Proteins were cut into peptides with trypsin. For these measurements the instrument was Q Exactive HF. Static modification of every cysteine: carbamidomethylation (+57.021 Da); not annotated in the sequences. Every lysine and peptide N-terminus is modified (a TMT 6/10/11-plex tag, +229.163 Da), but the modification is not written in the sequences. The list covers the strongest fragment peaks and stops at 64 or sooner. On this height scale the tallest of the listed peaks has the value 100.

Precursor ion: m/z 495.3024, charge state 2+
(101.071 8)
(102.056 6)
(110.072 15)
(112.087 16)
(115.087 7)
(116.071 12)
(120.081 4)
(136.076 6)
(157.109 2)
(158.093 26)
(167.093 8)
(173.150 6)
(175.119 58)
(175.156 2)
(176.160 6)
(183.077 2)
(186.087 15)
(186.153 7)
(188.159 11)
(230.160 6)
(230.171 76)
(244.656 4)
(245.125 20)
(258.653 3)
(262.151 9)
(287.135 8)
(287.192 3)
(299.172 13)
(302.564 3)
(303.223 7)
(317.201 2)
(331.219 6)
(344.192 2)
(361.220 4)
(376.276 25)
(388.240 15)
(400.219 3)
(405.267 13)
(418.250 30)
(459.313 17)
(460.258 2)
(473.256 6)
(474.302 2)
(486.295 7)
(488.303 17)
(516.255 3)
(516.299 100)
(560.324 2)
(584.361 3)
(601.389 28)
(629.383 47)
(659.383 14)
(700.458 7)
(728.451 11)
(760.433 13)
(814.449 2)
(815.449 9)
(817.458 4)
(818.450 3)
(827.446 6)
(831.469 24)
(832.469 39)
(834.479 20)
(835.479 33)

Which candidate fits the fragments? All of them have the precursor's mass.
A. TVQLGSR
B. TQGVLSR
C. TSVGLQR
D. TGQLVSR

The answer is TGQLVSR, option D. Matched b and y ions stand at 6 for A, 7 for B, 4 for C and 10 for D.

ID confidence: very high, 98%
Fragment ions: 516.299 [b3]; 230.171 [whole tag]; 175.119 [y1]; 629.383 [b4]; 601.389 [a4]; 158.093 [y1-17]; 245.125 [y2-17]; 488.303 [a3]; 112.087 [R-17 immonium]; 388.240 [b2]; 659.383 [y6]; 299.172 [internal-GQL]; 728.451 [b5]; 262.151 [y2]; 101.071 [Q immonium]; 303.223 [a1]; 486.295 [precursor-18(2+)]; 700.458 [a5]; 331.219 [b1]; 361.220 [y3]; 344.192 [y3-17]; 157.109 [y1-18]; 474.302 [y4]